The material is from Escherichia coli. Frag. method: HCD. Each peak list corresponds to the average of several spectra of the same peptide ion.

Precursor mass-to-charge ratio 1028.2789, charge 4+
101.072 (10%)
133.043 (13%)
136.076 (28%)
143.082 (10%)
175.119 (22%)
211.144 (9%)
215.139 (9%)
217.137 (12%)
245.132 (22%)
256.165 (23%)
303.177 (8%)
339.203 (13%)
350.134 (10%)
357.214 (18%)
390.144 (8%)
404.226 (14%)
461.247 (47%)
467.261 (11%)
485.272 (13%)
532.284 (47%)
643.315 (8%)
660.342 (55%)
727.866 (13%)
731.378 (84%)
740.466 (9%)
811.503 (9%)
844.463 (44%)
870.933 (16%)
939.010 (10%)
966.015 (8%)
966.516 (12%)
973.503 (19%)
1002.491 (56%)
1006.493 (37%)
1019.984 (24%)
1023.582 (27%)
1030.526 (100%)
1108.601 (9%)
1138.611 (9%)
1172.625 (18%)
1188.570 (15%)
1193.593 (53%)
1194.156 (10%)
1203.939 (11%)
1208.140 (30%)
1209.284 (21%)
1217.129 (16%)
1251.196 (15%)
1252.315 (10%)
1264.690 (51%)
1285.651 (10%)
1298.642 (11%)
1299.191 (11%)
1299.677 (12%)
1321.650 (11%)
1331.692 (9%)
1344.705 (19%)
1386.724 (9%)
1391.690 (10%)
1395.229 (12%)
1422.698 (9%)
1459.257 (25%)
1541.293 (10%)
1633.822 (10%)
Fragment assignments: 1030.526 -> y10, 731.378 -> y7, 660.342 -> y6, 1193.593 -> y11, 1264.690 -> b23^2, 532.284 -> y5, 461.247 -> y4, 844.463 -> y8, 1208.140 -> b22^2, 136.076 -> imm. Y, 1459.257 -> b26^2, 256.165 -> b3, 175.119 -> y1, 1209.284 -> y32^3, 973.503 -> y9, 1344.705 -> b24^2, 357.214 -> b4, 1172.625 -> b21^2, 404.226 -> y3, 485.272 -> b5, 133.043 -> imm. C(cam), 339.203 -> b4-H2O, 1395.229 -> b25^2, 467.261 -> b5-H2O, 1321.650 -> y12, 350.134 -> internal-YGE, 939.010 -> b17^2, 143.082 -> b2, 101.072 -> imm. Q, 1633.822 -> b29^2, 1285.651 -> y34^3, 211.144 -> internal-PL, 1422.698 -> y13, 215.139 -> internal-LT, 1386.724 -> b25-NH3^2, 1108.601 -> b20^2, 390.144 -> internal-C(cam)TQ, 643.315 -> y6-NH3, 303.177 -> y2
Peptide: AALTQPLNALREWAANRPELQALC(cam)TQYGELAQAGTQR
P(correct): 99%
Modifications: carbamidomethylation on C24
Explained intensity: 70%
Cleavages seen: 22 of 36
Species: Escherichia coli